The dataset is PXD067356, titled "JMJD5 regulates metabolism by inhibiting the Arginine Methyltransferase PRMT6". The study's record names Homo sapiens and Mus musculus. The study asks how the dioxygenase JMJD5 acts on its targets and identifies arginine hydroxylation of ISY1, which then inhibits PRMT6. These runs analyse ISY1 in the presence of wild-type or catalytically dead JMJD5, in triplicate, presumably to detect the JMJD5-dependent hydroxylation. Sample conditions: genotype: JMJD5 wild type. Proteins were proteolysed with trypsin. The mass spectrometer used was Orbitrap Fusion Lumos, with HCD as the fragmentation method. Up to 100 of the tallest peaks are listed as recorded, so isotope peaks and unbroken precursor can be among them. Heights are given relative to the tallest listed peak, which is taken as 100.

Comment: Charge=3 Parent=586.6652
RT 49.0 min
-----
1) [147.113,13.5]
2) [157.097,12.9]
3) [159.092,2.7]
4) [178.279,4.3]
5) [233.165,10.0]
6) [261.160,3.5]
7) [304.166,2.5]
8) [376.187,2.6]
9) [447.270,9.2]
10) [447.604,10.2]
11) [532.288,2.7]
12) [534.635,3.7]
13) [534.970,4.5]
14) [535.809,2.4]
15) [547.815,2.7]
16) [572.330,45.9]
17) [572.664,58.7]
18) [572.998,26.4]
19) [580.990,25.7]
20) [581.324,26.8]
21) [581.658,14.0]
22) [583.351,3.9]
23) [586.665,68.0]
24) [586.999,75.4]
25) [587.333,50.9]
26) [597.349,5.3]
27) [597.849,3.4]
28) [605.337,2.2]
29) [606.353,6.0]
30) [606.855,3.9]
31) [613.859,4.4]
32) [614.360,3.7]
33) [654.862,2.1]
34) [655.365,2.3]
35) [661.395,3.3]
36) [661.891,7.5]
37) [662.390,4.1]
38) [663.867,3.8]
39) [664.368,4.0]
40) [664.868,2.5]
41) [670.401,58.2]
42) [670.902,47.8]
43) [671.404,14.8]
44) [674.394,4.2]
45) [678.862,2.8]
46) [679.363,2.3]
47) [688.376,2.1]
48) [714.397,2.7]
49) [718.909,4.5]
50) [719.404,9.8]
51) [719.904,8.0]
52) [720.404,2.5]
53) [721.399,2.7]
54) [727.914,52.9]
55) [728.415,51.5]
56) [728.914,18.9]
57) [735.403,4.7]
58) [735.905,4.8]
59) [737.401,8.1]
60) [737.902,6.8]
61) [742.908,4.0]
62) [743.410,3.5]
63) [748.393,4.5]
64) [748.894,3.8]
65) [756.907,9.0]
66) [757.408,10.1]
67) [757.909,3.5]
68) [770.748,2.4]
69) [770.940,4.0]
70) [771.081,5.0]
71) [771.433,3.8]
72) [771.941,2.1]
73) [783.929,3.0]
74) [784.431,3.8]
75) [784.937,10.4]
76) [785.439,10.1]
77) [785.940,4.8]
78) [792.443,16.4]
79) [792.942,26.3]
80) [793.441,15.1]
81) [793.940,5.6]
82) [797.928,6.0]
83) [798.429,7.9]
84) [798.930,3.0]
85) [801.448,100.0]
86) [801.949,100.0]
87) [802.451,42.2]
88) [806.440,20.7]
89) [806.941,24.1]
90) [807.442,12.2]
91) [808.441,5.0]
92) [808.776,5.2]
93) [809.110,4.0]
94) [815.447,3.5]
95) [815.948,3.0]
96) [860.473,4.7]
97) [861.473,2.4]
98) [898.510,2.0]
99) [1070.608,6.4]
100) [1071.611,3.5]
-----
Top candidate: [+43.0058]-LFDIRPIWSRNAVK (0.85) or another sequence or form (0.15)
Modifications: carbamylation on the N-terminus
Calculated monoisotopic mass: 1756.9737 Da
Precursor error: +0.1 ppm
Intensity explained: 78%
Cleavages seen: 10 of 13
Assignments: 801.949 (y13^2+ iso1), 801.448 (y13^2+), 586.999 (precursor^3+ iso1), 586.665 (precursor^3+), 670.401 (y11^2+), 727.914 (y12^2+), 728.415 (y12^2+ iso1), 587.333 (precursor^3+ iso2), 670.902 (y11^2+ iso1), 802.451 (y13^2+ iso2), 581.324 (precursor-17^3+ iso1), 792.942 (y13-17^2+), 580.990 (precursor-17^3+), 806.941 (b13^2+ iso1), 806.440 (b13^2+), 728.914 (y12^2+ iso2), 792.443 (y13-18^2+), 793.441 (y13-17^2+ iso1), 671.404 (y11^2+ iso2), 581.658 (precursor-17^3+ iso2), 147.113 (y1), 157.097 (b1), 807.442 (b13^2+ iso2), 447.604 (y11^3+ iso1), 757.408 (b12^2+ iso1), 719.404 (y12-17^2+), 447.270 (y11^3+), 756.907 (b12^2+), 719.904 (y12-17^2+ iso1), 798.429 (b13-17^2+ iso1), 661.891 (y11-17^2+), 1070.608 (y9), 797.928 (b13-17^2+), 793.940 (y13-17^2+ iso2), 860.473 (y7), 748.393 (b12-17^2+), 718.909 (y12-18^2+), 534.970 (y13^3+ iso1), 613.859 (y10^2+), 674.394 (y6), 662.390 (y11-17^2+ iso1), 664.368 (b10^2+), 748.894 (b12-17^2+ iso1), 534.635 (y13^3+), 614.360 (y10^2+ iso1), 1071.611 (y9 iso1), 757.909 (b12^2+ iso2), 661.395 (y11-18^2+), 798.930 (b13-17^2+ iso2), 159.092 (imm(W)), 532.288 (internal FDIR), 376.187 (internal FDI), 720.404 (y12-17^2+ iso2), 664.868 (b10^2+ iso1), 304.166 (b2), 535.809 (y9^2+), 861.473 (y7 iso1), 655.365 (b10-18^2+), 688.376 (b5), 898.510 (b7)